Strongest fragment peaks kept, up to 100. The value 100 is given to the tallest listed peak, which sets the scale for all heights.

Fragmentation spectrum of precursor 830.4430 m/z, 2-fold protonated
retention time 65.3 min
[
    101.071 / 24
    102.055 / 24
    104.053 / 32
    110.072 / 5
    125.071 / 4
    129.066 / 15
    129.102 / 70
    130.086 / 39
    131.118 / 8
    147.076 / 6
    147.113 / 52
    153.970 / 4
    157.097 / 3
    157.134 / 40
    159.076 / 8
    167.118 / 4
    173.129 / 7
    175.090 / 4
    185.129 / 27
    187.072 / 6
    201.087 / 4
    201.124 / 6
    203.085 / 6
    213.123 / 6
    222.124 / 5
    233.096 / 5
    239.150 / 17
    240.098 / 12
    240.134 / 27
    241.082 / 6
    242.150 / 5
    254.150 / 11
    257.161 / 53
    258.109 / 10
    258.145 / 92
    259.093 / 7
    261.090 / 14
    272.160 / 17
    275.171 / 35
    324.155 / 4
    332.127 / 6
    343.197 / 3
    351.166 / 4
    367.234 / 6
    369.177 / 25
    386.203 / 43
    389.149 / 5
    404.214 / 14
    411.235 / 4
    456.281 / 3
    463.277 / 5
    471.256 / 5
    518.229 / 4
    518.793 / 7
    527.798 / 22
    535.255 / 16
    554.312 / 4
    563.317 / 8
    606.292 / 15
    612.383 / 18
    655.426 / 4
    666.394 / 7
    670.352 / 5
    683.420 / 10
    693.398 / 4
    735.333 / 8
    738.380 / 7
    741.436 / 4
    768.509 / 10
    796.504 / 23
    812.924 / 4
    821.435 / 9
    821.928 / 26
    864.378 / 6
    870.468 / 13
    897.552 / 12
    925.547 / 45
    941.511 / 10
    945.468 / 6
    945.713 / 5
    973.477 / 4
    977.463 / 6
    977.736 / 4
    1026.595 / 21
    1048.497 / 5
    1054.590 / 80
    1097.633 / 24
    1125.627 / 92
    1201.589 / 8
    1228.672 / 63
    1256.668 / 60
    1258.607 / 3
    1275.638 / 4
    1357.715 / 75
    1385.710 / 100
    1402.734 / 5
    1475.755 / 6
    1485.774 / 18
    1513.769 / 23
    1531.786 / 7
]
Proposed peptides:
- ALSLARALEEAMEQK: 0.99
PTMs: none
Molecular formula: C70H122N20O24S
Matched intensity: 86%
Bond coverage: 13 of 14
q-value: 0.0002
From protein: Myosin-9 (Myh9, Q8VDD5)
Location: 1478-1492
Protein's organism: Mus musculus
Neutral mass: 1658.871 Da
Order not shown by the fragments: A1-L2
Peak identities:
| m/z | ion |
|---|---|
| 147.113 | y1 |
| 275.171 | y2 |
| 404.214 | y3 |
| 535.255 | y4 |
| 606.292 | y5 |
| 735.333 | y6 |
| 864.378 | y7 |
| 977.463 | y8 |
| 1048.497 | y9 |
| 1275.638 | y11 |
| 1475.755 | y13 |
| 738.380 | y13(2+) |
| 185.129 | b2 |
| 272.160 | b3 |
| 456.281 | b5 |
| 612.383 | b6 |
| 683.420 | b7 |
| 796.504 | b8 |
| 925.547 | b9 |
| 463.277 | b9(2+) |
| 1054.590 | b10 |
| 527.798 | b10(2+) |
| 1125.627 | b11 |
| 563.317 | b11(2+) |
| 1256.668 | b12 |
| 1385.710 | b13 |
| 1513.769 | b14 |
| 129.102 | y1-18 |
| 130.086 | y1-17 |
| 257.161 | y2-18 |
| 258.145 | y2-17 |
| 386.203 | y3-18 |
| 518.229 | y4-17 |
| 1258.607 | y11-17 |
| 167.118 | b2-18 |
| 254.150 | b3-18 |
| 367.234 | b4-18 |
| 666.394 | b7-17 |
| 518.793 | b10-18(2+) |
| 554.312 | b11-18(2+) |
| 157.134 | a2 |
| 655.426 | a7 |
| 768.509 | a8 |
| 897.552 | a9 |
| 1026.595 | a10 |
| 1097.633 | a11 |
| 1228.672 | a12 |
| 1357.715 | a13 |
| 1485.774 | a14 |
| 821.435 | precursor-18(2+) |
| 821.928 | precursor-17(2+) |
| 173.129 | int LS-28 |
| 175.090 | int AM-28 |
| 201.087 | int EA |
| 201.124 | int LS |
| 203.085 | int AM |
| 233.096 | int ME-28 |
| 240.098 | int EQ-18 |
| 241.082 | int EE-18 |
| 258.109 | int EQ |
| 259.093 | int EE |
| 261.090 | int ME |
| 332.127 | int EAM |
| 389.149 | int MEQ |
| 101.071 | Q immonium |
| 102.055 | E immonium |
| 104.053 | M immonium |

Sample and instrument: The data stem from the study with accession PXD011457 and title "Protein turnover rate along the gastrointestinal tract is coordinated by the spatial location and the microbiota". Source species: Mus musculus. Epithelial cells were lysed in boiling SDS buffer, digested with LysC by FASP and fractionated by SAX into pH fractions. Mucus samples were prepared by FASP with guanidinium chloride. Analysis was by nanoLC-MS/MS on a Q Exactive. Sample conditions: treatment: germ-free. Spectra were acquired by HCD fragmentation.